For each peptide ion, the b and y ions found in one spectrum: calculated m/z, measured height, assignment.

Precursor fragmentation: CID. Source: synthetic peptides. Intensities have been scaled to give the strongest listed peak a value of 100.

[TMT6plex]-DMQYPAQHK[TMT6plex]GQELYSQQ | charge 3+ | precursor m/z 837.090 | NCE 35
<pre>
275.1350[1] "y2"
345.1971[12] "b1"
362.1670[1] "y3"
476.2376[1] "b2"
525.2303[5] "y4"
600.7871[5] "b8++"
604.2962[14] "b3"
638.3144[4] "y5"
723.8806[18] "y10++"
767.3570[42] "y6"
779.4160[100] "b9++"
787.9099[3] "y11++"
807.9268[13] "b10++"
823.4284[5] "y12++"
864.4123[4] "b5"
871.9561[28] "y13++"
895.4156[3] "y7"
935.4494[14] "b6"
936.4774[53] "b12++"
952.4371[5] "y8"
953.4865[8] "y14++"
993.0194[54] "b13++"
1017.5157[4] "y15++"
1063.5081[13] "b7"
1074.5510[53] "b14++"
1083.0360[5] "y16++"
1118.0670[9] "b15++"
1182.0963[17] "b16++"
1200.5669[3] "b8"
1309.6949[5] "y9"
1446.7539[1] "y10"
</pre>

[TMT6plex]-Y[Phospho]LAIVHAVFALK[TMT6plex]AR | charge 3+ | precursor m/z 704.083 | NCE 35
<pre>
246.1561[2] "y2"
358.7527[3] "y4++"
394.2712[3] "y5++"
467.8054[5] "y6++"
473.1999[12] "b1"
503.7699[68] "b6++"
517.3396[6] "y7++"
539.2884[37] "b7++"
552.8582[11] "y8++"
586.2839[12] "b2"
588.8226[20] "b8++"
603.4139[14] "y3"
621.3876[46] "y9++"
657.3210[37] "b3"
662.3568[26] "b9++"
670.9218[100] "y10++"
697.8754[1] "b10++"
716.4980[13] "y4"
727.4639[14] "y11++"
754.4174[5] "b11++"
762.9824[15] "y12++"
770.4051[53] "b4"
787.5352[23] "y5"
819.5245[14] "y13++"
869.4735[64] "b5"
933.0464[9] "b12++"
934.6036[47] "y6"
968.5649[23] "b13++"
1006.5324[5] "b6"
1033.6720[28] "y7"
1077.5696[3] "b7"
1104.7091[25] "y8"
1176.6379[2] "b8"
1241.7679[9] "y9"
1323.7064[1] "b9"
1340.8364[3] "y10"
</pre>

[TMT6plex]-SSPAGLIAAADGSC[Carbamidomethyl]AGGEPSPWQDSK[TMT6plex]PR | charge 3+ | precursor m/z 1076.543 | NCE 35
<pre>
358.7345[8] "y4++"
621.8433[8] "y8++"
629.4296[5] "y3"
713.8857[21] "y10++"
716.4617[11] "y4"
742.4297[16] "b6"
831.4886[5] "y5"
835.4284[8] "y13++"
855.5137[11] "b7"
926.5508[11] "b8"
950.9623[5] "y15++"
959.5472[5] "y6"
994.4783[13] "y16++"
997.5880[16] "b9"
1022.9890[100] "y17++"
1145.6265[3] "y7"
1151.5397[3] "y20++"
1183.6520[24] "b11"
1187.0582[8] "y21++"
1242.6792[8] "y8"
1243.6002[5] "y22++"
1327.7056[5] "b13"
1328.6530[3] "y24++"
1329.7113[3] "y9"
1364.1715[3] "y25++"
1412.6979[5] "y26++"
1426.7640[18] "y10"
1478.7292[11] "b26++"
1487.7362[3] "b14"
1527.2556[8] "b27++"
1740.8867[3] "y14"
1801.8588[11] "b18"
</pre>

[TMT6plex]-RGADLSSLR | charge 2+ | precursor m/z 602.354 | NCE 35
<pre>
175.1190[3] "y1"
288.2030[2] "y2"
315.1821[2] "b4++"
345.6927[2] "y6++"
375.2350[1] "y3"
386.2713[9] "b1"
443.2928[1] "b2"
458.7561[2] "b7++"
462.2671[2] "y4"
514.3299[3] "b3"
515.2982[11] "b8++"
575.3511[100] "y5"
629.3568[89] "b4"
690.3781[1] "y6"
742.4409[1] "b5"
761.4152[1] "y7"
818.4366[16] "y8"
829.4730[1] "b6"
916.5049[3] "b7"
1029.5890[11] "b8"
</pre>

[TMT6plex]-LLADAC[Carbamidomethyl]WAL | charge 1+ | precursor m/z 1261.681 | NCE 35
<pre>
456.3383[9] "b2"
527.3754[10] "b3"
642.4024[65] "b4"
713.4395[24] "b5"
873.4702[53] "b6"
919.4342[3] "y8"
1059.5494[59] "b7"
1130.5865[100] "b8"
</pre>

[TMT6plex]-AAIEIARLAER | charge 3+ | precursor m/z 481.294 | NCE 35
<pre>
175.1190[24] "y1"
301.2073[5] "b1"
304.1616[3] "y2"
322.6956[2] "y5++"
358.2141[4] "y6++"
372.2444[18] "b2"
375.1987[9] "y3"
414.7561[84] "y7++"
485.3285[11] "b3"
488.2827[15] "y4"
534.3423[6] "b8++"
535.8195[4] "y9++"
569.8609[19] "b9++"
571.3380[11] "y10++"
614.3711[76] "b4"
634.3822[100] "b10++"
644.3839[25] "y5"
727.4551[10] "b5"
798.4922[4] "b6"
</pre>

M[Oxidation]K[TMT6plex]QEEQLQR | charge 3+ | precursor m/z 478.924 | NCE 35
<pre>
175.1190[22] "y1"
253.1539[16] "b2++"
272.6637[1] "y4++"
303.1775[42] "y2"
317.1832[91] "b3++"
337.1850[3] "y5++"
381.7045[64] "b4++"
401.7063[6] "y6++"
416.2616[44] "y3"
446.2258[48] "b5++"
465.7356[35] "y7++"
505.3006[100] "b2"
510.2551[22] "b6++"
544.3202[68] "y4"
566.7971[30] "b7++"
630.8264[30] "b8++"
633.3591[9] "b3"
644.3646[19] "y8++"
673.3628[91] "y5"
762.4017[4] "b4"
802.4053[48] "y6"
891.4443[3] "b5"
930.4639[10] "y7"
</pre>

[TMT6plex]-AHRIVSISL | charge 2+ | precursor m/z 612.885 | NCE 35
<pre>
219.1339[7] "y2"
301.2073[11] "b1"
332.2180[10] "y3"
354.2293[12] "b4++"
403.7635[34] "b5++"
419.2500[1] "y4"
438.2662[44] "b2"
447.2796[34] "b6++"
462.7849[1] "y8++"
503.8216[86] "b7++"
518.3184[3] "y5"
547.3376[100] "b8++"
594.3674[11] "b3"
707.4514[3] "b4"
787.5036[6] "y7"
806.5198[5] "b5"
893.5519[4] "b6"
924.5625[18] "y8"
1006.6359[10] "b7"
1093.6680[1] "b8"
</pre>

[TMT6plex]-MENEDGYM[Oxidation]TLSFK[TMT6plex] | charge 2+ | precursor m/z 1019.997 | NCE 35
<pre>
376.2757[9] "y1"
490.2533[9] "b2"
610.3762[18] "y3"
733.3388[9] "b4"
848.3657[100] "b5"
1068.4506[9] "b7"
1191.6282[45] "y8"
</pre>

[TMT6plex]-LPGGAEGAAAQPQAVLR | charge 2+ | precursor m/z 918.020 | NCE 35
<pre>
343.2543[36] "b1"
387.2714[1] "y3"
440.3070[1] "b2"
441.7614[2] "y8++"
458.3085[2] "y4"
477.2800[1] "y9++"
497.3285[3] "b3"
554.3500[4] "b4"
586.3671[1] "y5"
625.3871[6] "b5"
683.4199[43] "y6"
746.8970[17] "y16++"
754.4297[13] "b6"
811.4785[18] "y7"
882.5156[23] "y8"
953.5254[33] "b9"
1024.5898[18] "y10"
1081.6113[40] "y11"
1152.6211[30] "b11"
1210.6538[14] "y12"
1281.6909[5] "y13"
1338.7124[6] "y14"
1377.7324[2] "b13"
1395.7339[8] "y15"
1448.7695[2] "b14"
1492.7866[100] "y16"
1547.8379[2] "b15"
1660.9220[4] "b16"
</pre>